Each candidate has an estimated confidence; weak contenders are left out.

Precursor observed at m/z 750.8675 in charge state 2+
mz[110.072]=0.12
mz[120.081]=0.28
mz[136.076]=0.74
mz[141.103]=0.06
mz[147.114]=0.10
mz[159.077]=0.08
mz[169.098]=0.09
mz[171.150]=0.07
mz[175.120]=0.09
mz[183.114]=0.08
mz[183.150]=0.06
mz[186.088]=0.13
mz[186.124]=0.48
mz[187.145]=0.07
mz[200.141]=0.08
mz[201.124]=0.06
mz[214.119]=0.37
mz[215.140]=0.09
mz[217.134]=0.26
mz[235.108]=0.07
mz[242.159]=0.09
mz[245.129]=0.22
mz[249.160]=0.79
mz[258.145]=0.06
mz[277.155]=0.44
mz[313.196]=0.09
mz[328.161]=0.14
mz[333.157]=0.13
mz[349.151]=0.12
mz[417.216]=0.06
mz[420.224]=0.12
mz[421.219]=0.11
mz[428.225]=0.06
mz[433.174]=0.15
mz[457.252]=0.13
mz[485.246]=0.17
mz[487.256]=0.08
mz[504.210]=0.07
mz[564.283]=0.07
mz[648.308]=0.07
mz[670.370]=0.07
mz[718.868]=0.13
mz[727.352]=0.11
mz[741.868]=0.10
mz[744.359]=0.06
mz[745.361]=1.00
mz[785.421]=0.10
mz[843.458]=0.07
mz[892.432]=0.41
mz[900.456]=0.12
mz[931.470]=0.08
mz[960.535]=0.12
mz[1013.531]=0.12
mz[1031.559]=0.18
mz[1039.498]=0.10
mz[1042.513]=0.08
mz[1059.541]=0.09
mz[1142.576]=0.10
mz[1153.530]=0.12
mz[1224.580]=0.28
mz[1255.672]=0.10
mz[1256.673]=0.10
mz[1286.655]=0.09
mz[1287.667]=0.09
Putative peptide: IYANFFPYGDASK(+8)
Probability correct: 0.99
Chemical formula: C66[13C]6H97N13[15N]2O20
Theoretical neutral mass: 1499.7176 Da
Precursor error: +1.9 ppm
Explained intensity: 57%
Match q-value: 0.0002
Measured neutral mass: 1499.720 Da
Order not shown by the fragments: I1-Y2, A3-N4, S12-K13
Fragment assignments: 242.159 y2 | 313.196 y3 | 428.225 y4 | 485.246 y5 | 648.308 y6 | 745.361 y7 | 892.432 y8 | 1039.498 y9 | 1224.580 y11 | 277.155 b2 | 727.352 y7-H2O | 249.160 a2 | 741.868 parent-H2O^2+ | 159.077 internal AS | 186.088 internal AN | 217.134 internal FP-CO | 235.108 internal YA | 245.129 internal FP | 333.157 internal ANF | 349.151 internal YAN | 433.174 internal PYGD | 504.210 internal PYGDA | 120.081 imm F | 136.076 imm Y

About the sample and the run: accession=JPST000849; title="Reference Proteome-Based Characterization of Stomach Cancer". Taxonomy: Homo sapiens. Experimental condition: strain: SNU-1; material: cells; health: stomach cancer; fraction: fraction 7. Proteins were proteolysed with trypsin. Fragmentation: HCD; instrument: Q Exactive.